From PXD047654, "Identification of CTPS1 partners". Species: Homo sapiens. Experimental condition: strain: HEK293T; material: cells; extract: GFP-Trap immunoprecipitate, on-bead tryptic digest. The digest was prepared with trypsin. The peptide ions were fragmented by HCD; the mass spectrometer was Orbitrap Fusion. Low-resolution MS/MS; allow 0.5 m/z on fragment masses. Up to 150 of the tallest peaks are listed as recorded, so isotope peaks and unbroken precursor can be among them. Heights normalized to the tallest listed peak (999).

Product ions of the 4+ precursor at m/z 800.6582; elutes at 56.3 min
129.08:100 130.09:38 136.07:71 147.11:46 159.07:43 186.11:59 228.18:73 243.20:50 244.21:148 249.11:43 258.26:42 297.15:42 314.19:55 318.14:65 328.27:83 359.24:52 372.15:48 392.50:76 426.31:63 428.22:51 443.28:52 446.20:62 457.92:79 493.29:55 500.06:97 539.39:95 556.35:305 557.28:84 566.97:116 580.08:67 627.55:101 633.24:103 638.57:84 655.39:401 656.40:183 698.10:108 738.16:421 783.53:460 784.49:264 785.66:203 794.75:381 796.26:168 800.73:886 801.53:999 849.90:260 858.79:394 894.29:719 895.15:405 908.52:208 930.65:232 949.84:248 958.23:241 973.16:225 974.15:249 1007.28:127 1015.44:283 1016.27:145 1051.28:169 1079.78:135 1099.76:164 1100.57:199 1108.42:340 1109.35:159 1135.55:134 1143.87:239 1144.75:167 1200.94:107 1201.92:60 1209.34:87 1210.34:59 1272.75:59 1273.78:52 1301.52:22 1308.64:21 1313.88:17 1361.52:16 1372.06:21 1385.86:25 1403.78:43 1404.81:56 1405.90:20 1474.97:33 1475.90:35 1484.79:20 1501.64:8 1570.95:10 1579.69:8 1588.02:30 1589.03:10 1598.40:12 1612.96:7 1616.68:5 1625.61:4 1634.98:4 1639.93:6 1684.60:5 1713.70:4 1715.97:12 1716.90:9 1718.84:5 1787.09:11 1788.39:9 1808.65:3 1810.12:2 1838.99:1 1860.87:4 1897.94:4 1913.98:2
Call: KENALVQMADANQAQLAMNHLSGQRLYGK (0.99)
Modified residues: none | Elemental formula: C135H223N43O43S2 | Calculated monoisotopic mass: 3198.6026 Da | Mass error: +0.3 ppm | Bond coverage: 20 of 28 | Taxon: Homo sapiens | Neutral mass: 3198.604 Da | Stretches of unproven order: K1-E2, H20-L21, S22-G28
Ion assignments:
| m/z | ion |
|---|---|
| 129.08 | y1-H2O |
| 136.07 | imm Y |
| 147.11 | y1 |
| 186.11 | y2-H2O |
| 258.26 | b2 |
| 328.27 | b6^2 |
| 372.15 | b3 |
| 392.50 | b7^2 |
| 426.31 | b4-NH3 |
| 443.28 | b4 |
| 457.92 | b8^2 |
| 493.29 | b9^2 |
| 539.39 | b5-NH3 |
| 556.35 | b5 |
| 557.28 | b5 isotope |
| 566.97 | y15-H2O^3 or y15-NH3^3 |
| 580.08 | y10^2 |
| 655.39 | b6 |
| 656.40 | b6 isotope |
| 738.16 | y13^2 |
| 783.53 | b7 |
| 784.49 | b7 isotope |
| 794.75 | y14^2 |
| 796.26 | parent-H2O^4 |
| 858.79 | y15^2 |
| 894.29 | y16^2 |
| 908.52 | y8 |
| 958.23 | y17^2 |
| 1015.44 | y18^2 |
| 1100.57 | b10 |
| 1108.42 | y20^2 |
| 1143.87 | y21^2 |
| 1209.34 | y22^2 |
| 1272.75 | y11 |
| 1273.78 | y11 isotope |
| 1313.88 | y24-H2O^2 |
| 1403.78 | y12 |
| 1474.97 | y13 |
| 1475.90 | y13 isotope |
| 1484.79 | b14 |
| 1588.02 | y14 |
| 1589.03 | y14 isotope |
| 1715.97 | y15 |
| 1716.90 | y15 isotope |